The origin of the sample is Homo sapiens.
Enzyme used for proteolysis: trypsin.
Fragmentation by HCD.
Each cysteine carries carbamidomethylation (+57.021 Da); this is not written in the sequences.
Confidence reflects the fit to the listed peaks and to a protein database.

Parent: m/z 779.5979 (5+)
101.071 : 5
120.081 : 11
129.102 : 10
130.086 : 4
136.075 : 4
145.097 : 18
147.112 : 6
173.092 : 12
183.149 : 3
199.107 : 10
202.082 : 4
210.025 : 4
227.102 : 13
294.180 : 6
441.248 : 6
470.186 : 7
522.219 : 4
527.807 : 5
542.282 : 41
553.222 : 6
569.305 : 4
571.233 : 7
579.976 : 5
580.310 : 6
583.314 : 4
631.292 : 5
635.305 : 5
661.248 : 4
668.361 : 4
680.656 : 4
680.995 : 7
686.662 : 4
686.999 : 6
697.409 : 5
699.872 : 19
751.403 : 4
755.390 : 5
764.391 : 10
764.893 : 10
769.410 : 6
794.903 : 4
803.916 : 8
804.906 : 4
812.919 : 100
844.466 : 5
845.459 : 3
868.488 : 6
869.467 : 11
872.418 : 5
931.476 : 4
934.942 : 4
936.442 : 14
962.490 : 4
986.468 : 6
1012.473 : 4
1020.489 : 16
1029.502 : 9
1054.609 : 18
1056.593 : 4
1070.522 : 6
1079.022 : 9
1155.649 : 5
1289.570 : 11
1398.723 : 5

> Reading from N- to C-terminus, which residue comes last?
Lysine [K].

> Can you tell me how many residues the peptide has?
34 residues in total.

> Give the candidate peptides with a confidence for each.
TASDFITKM[Oxidation]DYPKQTQVSVLPEGGETPLFKQFFK (prob. 99%)

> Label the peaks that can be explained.
y1 147.112
y2 294.180
y3 441.248
y4 569.305
y5 697.409
y6 844.466
y8 1054.609
y8²⁺ 527.807
y9 1155.649
y12 1398.723
y12²⁺ 699.872
y13²⁺ 764.391
y14²⁺ 812.919
y14³⁺ 542.282
y15²⁺ 869.467
y15³⁺ 579.976
y20³⁺ 751.403
b2 173.092
b5 522.219
b6 635.305
b11 1289.570
b15²⁺ 872.418
b16²⁺ 936.442
b18²⁺ 1029.502
b18³⁺ 686.662
b19²⁺ 1079.022
y1-H2O 129.102
y1-NH3 130.086
y13-H2O²⁺ 755.390
y14-H2O²⁺ 803.916
b18-H2O²⁺ 1020.489
b19-NH3²⁺ 1070.522
a2 145.097
int TP 199.107
int PE 227.102
int PEGGE 470.186
int PEGGET 571.233
int PKQTQ 583.314
imm(Q) 101.071
imm(F) 120.081
imm(Y) 136.075
y15³⁺ 13C 580.310
b18³⁺ 13C 686.999
y13²⁺ 13C 764.893

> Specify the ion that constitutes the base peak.
That's y14²⁺ at m/z 812.919, in other words the last 14 residues (PEGGETPLFKQFFK), charge 2+.

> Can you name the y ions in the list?
y1, y2, y3, y4, y5, y6, y8, y9, y12, y13, y14, y15 and y20.